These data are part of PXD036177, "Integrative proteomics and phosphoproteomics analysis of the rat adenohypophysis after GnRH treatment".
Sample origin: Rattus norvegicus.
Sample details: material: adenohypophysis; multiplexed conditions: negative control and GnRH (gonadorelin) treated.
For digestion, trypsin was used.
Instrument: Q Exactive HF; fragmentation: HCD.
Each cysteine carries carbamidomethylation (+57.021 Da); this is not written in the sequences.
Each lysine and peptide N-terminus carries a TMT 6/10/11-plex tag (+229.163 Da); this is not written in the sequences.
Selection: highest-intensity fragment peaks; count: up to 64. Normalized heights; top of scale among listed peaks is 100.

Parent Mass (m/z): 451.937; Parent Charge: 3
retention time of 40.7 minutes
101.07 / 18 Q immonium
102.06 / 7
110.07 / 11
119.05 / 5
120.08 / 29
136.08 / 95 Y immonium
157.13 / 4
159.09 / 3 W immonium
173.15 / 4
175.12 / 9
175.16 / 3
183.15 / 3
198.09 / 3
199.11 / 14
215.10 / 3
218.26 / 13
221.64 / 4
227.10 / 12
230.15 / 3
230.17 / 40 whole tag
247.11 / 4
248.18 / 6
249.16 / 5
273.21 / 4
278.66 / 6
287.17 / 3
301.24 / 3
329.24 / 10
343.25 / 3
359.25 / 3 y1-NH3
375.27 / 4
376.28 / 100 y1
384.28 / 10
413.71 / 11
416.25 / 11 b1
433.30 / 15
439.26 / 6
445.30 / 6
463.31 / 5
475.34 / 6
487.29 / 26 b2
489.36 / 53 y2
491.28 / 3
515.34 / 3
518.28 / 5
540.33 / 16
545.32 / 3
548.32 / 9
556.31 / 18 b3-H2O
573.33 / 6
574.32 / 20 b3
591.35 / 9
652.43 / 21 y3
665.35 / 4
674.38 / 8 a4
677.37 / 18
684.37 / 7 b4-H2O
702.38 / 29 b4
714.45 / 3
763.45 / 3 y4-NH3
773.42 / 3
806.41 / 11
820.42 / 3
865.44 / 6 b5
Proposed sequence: WASQYLK, probability 0.99
Modified residues: only the fixed ones | Calculated monoisotopic mass: 1352.7858 Da | Intensity explained: 58% | Source protein: Endoplasmic reticulum resident protein 29 (Erp29, P52555) | Residues: 198-204 | Order not fixed by the main ion series: none